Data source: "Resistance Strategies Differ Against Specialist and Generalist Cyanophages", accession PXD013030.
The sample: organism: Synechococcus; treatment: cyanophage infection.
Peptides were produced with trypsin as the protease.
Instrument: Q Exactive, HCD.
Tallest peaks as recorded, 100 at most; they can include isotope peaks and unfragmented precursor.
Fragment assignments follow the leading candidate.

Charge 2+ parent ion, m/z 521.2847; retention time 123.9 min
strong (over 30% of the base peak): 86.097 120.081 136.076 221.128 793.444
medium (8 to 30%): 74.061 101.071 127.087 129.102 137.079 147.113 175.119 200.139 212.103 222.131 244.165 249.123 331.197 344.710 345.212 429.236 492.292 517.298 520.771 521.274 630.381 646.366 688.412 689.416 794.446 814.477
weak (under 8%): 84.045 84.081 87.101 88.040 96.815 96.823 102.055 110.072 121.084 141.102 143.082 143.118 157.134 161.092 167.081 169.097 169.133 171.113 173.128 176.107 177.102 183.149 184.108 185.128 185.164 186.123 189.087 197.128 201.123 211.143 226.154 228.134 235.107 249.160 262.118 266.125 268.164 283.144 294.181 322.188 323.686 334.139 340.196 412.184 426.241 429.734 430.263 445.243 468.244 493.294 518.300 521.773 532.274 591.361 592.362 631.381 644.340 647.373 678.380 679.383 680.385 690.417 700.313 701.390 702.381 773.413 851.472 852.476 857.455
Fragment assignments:
m/z 147.113: y1 +K
m/z 244.165: y2 +P
m/z 331.197: y3 +S
m/z 430.263: y4 +V
m/z 517.298: y5 +S
m/z 630.381: y6 +L
m/z 793.444: y7 +Y
m/z 249.123: b2 +TF
m/z 412.184: b3 +Y
m/z 129.102: y1-H2O
m/z 226.154: y2-H2O
m/z 74.061: a1
m/z 221.128: a2
m/z 173.128: internal LS-CO
m/z 201.123: internal LS
m/z 84.081: imm. K-NH3
m/z 86.097: imm. L/I
m/z 120.081: imm. F
m/z 136.076: imm. Y
m/z 87.101: imm. L/I isotope
m/z 121.084: imm. F isotope
m/z 137.079: imm. Y isotope
m/z 222.131: a2 isotope
m/z 518.300: y5 isotope
m/z 631.381: y6 isotope
m/z 794.446: y7 isotope
Leading candidate: TFYLSVSPK [0.99]
Mods: none
Formula: C50H76N10O14
Intensity explained: 52%
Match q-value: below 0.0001
Measured neutral mass: 1040.555 Da
Residues whose order the peaks leave open: T1-F2